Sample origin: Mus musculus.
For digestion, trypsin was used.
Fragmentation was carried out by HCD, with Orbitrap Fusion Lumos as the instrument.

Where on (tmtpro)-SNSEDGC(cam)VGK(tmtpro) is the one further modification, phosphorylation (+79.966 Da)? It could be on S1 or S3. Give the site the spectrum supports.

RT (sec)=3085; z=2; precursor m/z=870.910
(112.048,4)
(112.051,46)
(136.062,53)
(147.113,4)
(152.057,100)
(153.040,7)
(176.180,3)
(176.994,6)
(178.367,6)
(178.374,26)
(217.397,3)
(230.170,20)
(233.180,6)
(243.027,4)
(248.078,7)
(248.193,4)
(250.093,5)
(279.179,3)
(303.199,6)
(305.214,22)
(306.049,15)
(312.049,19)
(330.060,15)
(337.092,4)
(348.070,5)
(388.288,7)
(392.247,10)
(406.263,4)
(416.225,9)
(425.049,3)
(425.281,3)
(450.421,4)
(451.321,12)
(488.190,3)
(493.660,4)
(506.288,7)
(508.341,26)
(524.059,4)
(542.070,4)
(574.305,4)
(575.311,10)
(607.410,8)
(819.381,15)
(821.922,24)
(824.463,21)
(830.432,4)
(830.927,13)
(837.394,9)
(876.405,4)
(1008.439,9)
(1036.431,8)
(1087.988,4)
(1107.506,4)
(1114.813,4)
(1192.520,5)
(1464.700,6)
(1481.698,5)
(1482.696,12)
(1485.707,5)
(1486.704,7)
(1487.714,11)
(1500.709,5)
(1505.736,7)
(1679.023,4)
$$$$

ion(s): b1 at 392.247 and b2 at 506.288 | fits: S3 | does not fit: S1. It sits on S3: (tmtpro)-SNS(ph)EDGC(cam)VGK(tmtpro).

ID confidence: near certain, 99%
Interpreted peaks:
305.21	cleaved tag
392.25	b1
451.32	y1
506.29	b2
508.34	y2
575.31	b3-H3PO4
607.41	y3
819.38	b5-H3PO4
821.92	prec-H3PO4++
824.46	y5
876.41	b6-H3PO4
1036.43	b7-H3PO4
1192.52	b9-H3PO4